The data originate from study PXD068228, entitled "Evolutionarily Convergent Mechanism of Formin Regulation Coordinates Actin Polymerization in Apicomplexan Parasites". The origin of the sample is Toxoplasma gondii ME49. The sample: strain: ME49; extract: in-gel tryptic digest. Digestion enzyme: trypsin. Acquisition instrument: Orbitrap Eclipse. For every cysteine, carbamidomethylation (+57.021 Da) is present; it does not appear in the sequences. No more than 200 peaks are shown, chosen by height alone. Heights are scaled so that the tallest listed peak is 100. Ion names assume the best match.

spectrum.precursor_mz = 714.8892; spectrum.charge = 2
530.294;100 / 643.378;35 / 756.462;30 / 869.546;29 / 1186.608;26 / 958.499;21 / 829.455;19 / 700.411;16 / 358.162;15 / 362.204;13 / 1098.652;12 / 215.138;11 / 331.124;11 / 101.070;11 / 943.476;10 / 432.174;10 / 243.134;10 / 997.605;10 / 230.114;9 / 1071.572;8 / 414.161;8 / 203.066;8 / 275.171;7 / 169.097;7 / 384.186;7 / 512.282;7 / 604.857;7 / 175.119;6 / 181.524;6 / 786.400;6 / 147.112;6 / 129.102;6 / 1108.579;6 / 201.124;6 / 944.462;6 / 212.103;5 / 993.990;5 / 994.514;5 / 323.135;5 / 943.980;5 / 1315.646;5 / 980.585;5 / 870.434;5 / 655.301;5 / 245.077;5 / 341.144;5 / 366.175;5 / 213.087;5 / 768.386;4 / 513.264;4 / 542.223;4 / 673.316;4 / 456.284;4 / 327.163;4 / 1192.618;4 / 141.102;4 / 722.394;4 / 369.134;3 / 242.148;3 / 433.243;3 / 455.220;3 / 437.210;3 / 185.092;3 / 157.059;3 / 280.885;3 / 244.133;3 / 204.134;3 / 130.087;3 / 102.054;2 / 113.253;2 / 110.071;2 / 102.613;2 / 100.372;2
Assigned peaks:
147.112  y1+
275.171  y2+
362.204  y3+
433.243  y4+
530.294  y5+
643.378  y6+
756.462  y7+
869.546  y8+
997.605  y9+
1098.652  y10+
203.066  b2+
331.124  b3+
432.174  b4+
673.316  b6+
786.400  b7+
129.102  y1-H2O+
130.087  y1-NH3+
512.282  y5-H2O+
513.264  y5-NH3+
980.585  y9-NH3+
604.857  y11-H2O++
414.161  b4-H2O+
542.223  b5-H2O+
655.301  b6-H2O+
768.386  b7-H2O+
141.102  internal PA-CO
169.097  internal PA
212.103  internal QT-H2O
230.114  internal QT
242.148  internal QL
384.186  internal PASQ
456.284  internal TQLL
101.070  imm. Q
Candidate: SDQTQLLLPASQK
ID confidence: almost certain
Precursor mass error: +1.3 ppm
Matched intensity: 60%
Protein's organism: Toxoplasma gondii